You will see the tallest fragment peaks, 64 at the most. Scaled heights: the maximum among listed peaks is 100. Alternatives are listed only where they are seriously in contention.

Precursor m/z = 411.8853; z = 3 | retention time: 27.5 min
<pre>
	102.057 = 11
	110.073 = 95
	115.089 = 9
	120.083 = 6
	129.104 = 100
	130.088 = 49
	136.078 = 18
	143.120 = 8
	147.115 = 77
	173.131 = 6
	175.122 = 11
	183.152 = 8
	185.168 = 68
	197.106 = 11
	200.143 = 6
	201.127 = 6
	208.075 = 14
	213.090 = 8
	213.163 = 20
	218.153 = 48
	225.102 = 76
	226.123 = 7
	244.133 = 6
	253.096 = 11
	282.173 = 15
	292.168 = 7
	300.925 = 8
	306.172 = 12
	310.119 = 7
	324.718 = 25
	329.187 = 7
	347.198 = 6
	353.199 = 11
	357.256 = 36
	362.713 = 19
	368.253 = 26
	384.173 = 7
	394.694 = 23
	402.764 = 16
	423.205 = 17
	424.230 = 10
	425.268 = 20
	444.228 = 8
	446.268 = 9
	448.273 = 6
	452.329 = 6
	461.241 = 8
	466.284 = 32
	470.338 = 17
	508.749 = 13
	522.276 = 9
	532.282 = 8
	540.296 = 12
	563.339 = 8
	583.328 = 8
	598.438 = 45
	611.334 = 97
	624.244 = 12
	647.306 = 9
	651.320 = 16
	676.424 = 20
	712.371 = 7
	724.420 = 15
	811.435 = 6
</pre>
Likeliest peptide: HDGIVEHVEAK - 0.99
PTMs: none | Calculated monoisotopic mass: 1232.6149 Da | Intensity explained: 47% | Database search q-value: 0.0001 | Protein: DNA-directed RNA polymerase subunit beta (rpoB, A0A1D2JV75) | Taxon: Brochothrix thermosphacta | Observed mass: 1232.634 Da
Interpreted peaks:
| m/z | ion |
|---|---|
| 102.057 | immonium E |
| 110.073 | immonium H |
| 129.104 | y1-H2O |
| 130.088 | y1-NH3 |
| 147.115 | y1 |
| 200.143 | y2-H2O |
| 201.127 | y2-NH3 |
| 218.153 | y2 |
| 225.102 | a2 |
| 253.096 | b2 |
| 292.168 | y5++ |
| 310.119 | b3 |
| 329.187 | y3-H2O |
| 347.198 | y3 |
| 394.694 | b7++ |
| 423.205 | b4 |
| 444.228 | b8++ |
| 446.268 | y4 |
| 508.749 | b9++ |
| 522.276 | b5 |
| 583.328 | y5 |
| 651.320 | b6 |
| 712.371 | y6 |
| 811.435 | y7 |

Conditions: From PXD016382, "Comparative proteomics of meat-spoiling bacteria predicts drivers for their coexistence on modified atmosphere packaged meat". Sample details: material: bacterial cells; medium: meat simulation medium; time: exponential growth phase. Digestion was done with trypsin. MS instrument: Q Exactive HF-X | fragmentation: HCD.